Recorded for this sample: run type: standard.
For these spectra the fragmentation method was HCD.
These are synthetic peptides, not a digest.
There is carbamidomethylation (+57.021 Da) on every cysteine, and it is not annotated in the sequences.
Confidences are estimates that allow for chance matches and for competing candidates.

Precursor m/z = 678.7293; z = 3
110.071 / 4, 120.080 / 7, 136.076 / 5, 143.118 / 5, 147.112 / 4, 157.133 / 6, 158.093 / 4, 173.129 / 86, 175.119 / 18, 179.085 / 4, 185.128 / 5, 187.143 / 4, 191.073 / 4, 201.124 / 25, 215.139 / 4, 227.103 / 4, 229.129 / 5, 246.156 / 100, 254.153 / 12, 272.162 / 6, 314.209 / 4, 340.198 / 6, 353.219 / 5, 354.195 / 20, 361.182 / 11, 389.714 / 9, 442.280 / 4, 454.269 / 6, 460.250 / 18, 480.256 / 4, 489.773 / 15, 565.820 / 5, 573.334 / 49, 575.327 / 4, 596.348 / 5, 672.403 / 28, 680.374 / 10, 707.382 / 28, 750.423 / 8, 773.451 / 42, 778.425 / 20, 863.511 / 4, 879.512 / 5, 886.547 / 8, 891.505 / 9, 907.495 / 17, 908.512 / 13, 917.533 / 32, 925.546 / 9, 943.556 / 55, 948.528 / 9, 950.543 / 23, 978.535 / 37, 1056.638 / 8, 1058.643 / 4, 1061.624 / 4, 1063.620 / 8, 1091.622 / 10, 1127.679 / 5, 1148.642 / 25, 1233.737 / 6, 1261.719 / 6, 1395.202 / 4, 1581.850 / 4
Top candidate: SIPRPEVQALGLTVLVDAR, 99%
PTMs: none; Precursor mass error: +1.3 ppm; Explained intensity: 79%; Backbone bonds with an ion: 13 of 18
Interpreted peaks:
110.071 / 4 none, 120.080 / 7 none, 136.076 / 5 none, 143.118 / 5 none, 147.112 / 4 none, 157.133 / 6 int AL-CO, 158.093 / 4 y1-NH3, 173.129 / 86 a2, 175.119 / 18 y1, 179.085 / 4 none, 185.128 / 5 int AL, 187.143 / 4 int LT-CO, 191.073 / 4 none, 201.124 / 25 b2, 215.139 / 4 int LT, 227.103 / 4 int PE, 229.129 / 5 y2-NH3, 246.156 / 100 y2, 254.153 / 12 none, 272.162 / 6 int GLT, 314.209 / 4 int LTV, 340.198 / 6 none, 353.219 / 5 none, 354.195 / 20 none, 361.182 / 11 y3, 389.714 / 9 none, 442.280 / 4 none, 454.269 / 6 none, 460.250 / 18 y4, 480.256 / 4 int PRPE, 489.773 / 15 b9++, 565.820 / 5 b11-H2O++, 573.334 / 49 y5, 575.327 / 4 none, 596.348 / 5 none, 672.403 / 28 y6, 680.374 / 10 b6, 707.382 / 28 int PRPEVQ, 750.423 / 8 none, 773.451 / 42 y7, 778.425 / 20 none, 863.511 / 4 none, 879.512 / 5 none, 886.547 / 8 none, 891.505 / 9 none, 907.495 / 17 b8, 908.512 / 13 none, 917.533 / 32 y17++, 925.546 / 9 y9-H2O, 943.556 / 55 y9, 948.528 / 9 none, 950.543 / 23 a9, 978.535 / 37 b9, 1056.638 / 8 y10, 1058.643 / 4 none, 1061.624 / 4 none, 1063.620 / 8 a10, 1091.622 / 10 b10, 1127.679 / 5 y11, 1148.642 / 25 b11, 1233.737 / 6 a12, 1261.719 / 6 b12, 1395.202 / 4 none, 1581.850 / 4 none